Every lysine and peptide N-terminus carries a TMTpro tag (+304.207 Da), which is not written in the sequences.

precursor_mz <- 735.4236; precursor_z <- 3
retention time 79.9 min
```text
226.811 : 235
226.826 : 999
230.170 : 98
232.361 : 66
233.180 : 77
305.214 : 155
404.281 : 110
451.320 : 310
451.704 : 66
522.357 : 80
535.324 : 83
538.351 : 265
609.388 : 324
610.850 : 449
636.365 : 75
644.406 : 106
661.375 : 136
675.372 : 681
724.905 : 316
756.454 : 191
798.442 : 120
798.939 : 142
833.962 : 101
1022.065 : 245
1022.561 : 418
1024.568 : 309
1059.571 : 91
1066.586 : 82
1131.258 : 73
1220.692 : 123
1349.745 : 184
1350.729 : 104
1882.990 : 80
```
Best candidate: SRIPVTFDEVFASK (90%)
PTMs: only the fixed ones | Formula: C89[13C]14H164N20[15N]4O28 | Monoisotopic mass: 2203.2498 Da | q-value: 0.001 | Protein match: PAS domain-containing protein (Bd3679, Q6MH77) | Position in protein: 282-295 | Taxon: Bdellovibrio bacteriovorus | Observed mass: 2203.249 Da | Stretches of unproven order: S1-D8
Assigned peaks: 305.214 -> cleaved tag; 451.320 -> y1; 538.351 -> y2; 609.388 -> y3; 610.850 -> b8^2; 644.406 -> b3-17; 675.372 -> b9^2; 724.905 -> b10^2; 756.454 -> y4; 798.442 -> b11^2; 798.939 -> b11^2+i; 833.962 -> b12^2; 1220.692 -> b8; 1349.745 -> b9

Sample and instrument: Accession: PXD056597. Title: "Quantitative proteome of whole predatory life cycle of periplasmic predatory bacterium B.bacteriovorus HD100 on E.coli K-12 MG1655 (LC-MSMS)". Organism: Bdellovibrio bacteriovorus HD100. Sample conditions: strain: HD100 and K-12 MG1655; material: cell pellet; genotype: wild type; medium: Ca/HEPES buffer. Proteins were cut into peptides with trypsin. Measurements were performed with Orbitrap Fusion Lumos as the instrument.